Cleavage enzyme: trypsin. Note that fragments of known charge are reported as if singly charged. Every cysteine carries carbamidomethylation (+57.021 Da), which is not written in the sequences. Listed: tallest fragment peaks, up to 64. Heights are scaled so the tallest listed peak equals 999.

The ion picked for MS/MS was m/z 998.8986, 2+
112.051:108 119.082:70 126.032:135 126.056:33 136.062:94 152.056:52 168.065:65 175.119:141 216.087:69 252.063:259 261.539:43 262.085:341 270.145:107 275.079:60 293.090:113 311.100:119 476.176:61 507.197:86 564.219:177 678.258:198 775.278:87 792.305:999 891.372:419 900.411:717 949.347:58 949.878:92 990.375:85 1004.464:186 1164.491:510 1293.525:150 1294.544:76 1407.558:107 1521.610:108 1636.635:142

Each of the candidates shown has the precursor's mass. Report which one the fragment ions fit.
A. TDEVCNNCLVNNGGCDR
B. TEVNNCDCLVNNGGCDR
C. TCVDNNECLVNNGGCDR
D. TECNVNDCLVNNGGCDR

TCVDNNECLVNNGGCDR, listed as C.

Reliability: very high
Fragment matches: {"y7": 792.305, "y10": 1164.491, "y8": 891.372, "b2": 262.085, "y6": 678.258, "y9": 1004.464, "y5": 564.219, "y11": 1293.525, "y14": 1636.635, "y1": 175.119, "y13": 1521.610, "y12": 1407.558, "y7-NH3": 775.278, "y4": 507.197, "prec-NH3²⁺": 990.375, "b4": 476.176, "internal GGC": 275.079}